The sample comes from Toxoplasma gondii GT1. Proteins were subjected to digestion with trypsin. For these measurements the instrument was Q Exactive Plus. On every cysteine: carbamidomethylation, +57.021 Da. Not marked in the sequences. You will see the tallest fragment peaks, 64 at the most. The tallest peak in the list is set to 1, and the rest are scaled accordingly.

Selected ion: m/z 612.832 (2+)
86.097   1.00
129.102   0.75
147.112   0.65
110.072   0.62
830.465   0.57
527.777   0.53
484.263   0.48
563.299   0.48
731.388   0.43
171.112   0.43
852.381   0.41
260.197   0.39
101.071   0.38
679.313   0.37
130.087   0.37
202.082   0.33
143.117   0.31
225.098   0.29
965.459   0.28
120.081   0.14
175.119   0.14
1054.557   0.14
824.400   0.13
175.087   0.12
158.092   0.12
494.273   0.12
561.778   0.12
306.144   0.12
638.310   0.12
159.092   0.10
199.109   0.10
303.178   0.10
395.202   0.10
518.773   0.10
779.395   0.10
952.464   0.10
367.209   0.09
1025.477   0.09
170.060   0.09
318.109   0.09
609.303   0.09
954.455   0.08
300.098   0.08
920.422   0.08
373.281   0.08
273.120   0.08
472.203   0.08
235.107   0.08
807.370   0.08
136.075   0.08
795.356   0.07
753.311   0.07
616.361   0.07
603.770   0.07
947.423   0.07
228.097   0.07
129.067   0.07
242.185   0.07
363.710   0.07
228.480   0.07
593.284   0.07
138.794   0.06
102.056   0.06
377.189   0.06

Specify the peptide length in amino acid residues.
A total of 11 residues.

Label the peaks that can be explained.
86.097  imm(L/I)
129.102  y1-18
147.112  y1
110.072  imm(H)
830.465  y7
527.777  y9^2
484.263  y8^2
563.299  y10^2
731.388  y6
171.112  b2
852.381  b8
260.197  y2
130.087  y1-17
143.117  a2
225.098  internal SH
965.459  b9
1054.557  y9
494.273  b5
395.202  b4
518.773  y9-18^2
367.209  a4
609.303  b6
373.281  y3
472.203  internal DENL
616.361  y5
242.185  y2-18
102.056  imm(E)
377.189  b4-18

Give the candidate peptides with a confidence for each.
VASHVDENLLK
How sure: 99%

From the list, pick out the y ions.
y1, y2, y3, y5, y6, y7, y8, y9 and y10.

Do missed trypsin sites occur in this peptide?
None were missed.

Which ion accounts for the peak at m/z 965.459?
m/z 965.459 = b9; the first 9 residues (VASHVDENL), charge 1+.